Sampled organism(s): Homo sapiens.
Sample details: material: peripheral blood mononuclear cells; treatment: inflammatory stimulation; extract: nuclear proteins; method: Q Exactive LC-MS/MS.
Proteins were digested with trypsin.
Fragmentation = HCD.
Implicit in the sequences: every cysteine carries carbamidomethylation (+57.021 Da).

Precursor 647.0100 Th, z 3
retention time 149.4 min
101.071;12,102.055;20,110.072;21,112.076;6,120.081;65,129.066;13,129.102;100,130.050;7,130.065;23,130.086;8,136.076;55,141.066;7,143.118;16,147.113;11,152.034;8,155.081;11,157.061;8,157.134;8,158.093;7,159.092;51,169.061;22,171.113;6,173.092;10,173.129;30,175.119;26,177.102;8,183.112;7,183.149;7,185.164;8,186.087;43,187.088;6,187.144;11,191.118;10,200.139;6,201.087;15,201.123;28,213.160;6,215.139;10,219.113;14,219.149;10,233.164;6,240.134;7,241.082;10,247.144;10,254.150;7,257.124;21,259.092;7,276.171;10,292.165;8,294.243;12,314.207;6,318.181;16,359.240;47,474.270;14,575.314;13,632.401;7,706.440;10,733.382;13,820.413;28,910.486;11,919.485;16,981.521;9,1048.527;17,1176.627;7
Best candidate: GQAFVIFKEVSSATN[+0.9840]ALR (90%)
Modified residues: deamidation on N15 | Molecular formula: C87H139N23O27 | Matched intensity: 37% | Backbone bonds with an ion: 11 of 17 | Source protein: U1 small nuclear ribonucleoprotein A (SNRPA, P09012) | Protein positions: 53-70 | Taxon: Homo sapiens | Order not fixed by the main ion series: G1-Q2, F4-F7, S12-A13, A16-L17
Assignments: 120.081 (F immonium), 359.240 (y3), 186.087 (b2), 820.413 (y8), 175.119 (y1), 169.061 (b2-NH3), 257.124 (b3), 102.055 (E immonium), 1048.527 (y10), 318.181 (int. AFV), 919.485 (y9), 474.270 (y4), 575.314 (y5), 733.382 (y7), 101.071 (Q immonium), 1176.627 (y11), 158.093 (a2)